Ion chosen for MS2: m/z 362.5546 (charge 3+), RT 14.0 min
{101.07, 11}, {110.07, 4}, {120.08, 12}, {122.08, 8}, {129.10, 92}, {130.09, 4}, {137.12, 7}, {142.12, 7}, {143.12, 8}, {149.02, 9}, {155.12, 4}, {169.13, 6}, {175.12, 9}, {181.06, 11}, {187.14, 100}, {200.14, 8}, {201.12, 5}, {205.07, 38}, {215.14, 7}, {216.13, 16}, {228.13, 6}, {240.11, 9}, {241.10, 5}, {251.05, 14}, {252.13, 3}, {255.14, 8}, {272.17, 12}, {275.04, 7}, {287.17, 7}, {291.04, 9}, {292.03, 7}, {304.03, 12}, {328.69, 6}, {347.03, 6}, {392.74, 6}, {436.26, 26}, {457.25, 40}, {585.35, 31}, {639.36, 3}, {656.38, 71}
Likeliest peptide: TISKAKGQPR (prob. 99%)
Theoretical neutral mass: 1084.6353 Da; Error: +6.1 ppm; Cleavages seen: 7 of 9; Precursor neutral mass: 1084.642 Da; Stretches of unproven order: T1-I2, G7-Q8
Matched peaks: {"imm(Q)": 101.07, "y1": 175.12, "a2": 187.14, "KA internal": 200.14, "IS internal": 201.12, "b2": 215.14, "SK internal": 216.13, "y2-NH3": 255.14, "y2": 272.17, "SKA internal": 287.17, "y6++": 328.69, "y7++": 392.74, "y8++": 436.26, "y4": 457.25, "y5": 585.35, "y6-NH3": 639.36, "y6": 656.38}

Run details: The sample is from Homo sapiens. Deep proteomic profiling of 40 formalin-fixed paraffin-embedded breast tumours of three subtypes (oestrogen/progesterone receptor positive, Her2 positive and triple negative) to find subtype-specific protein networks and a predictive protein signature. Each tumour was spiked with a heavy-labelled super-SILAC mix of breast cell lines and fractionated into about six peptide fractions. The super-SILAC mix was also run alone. Proteolytic enzyme: trypsin. Fragmentation technique: HCD.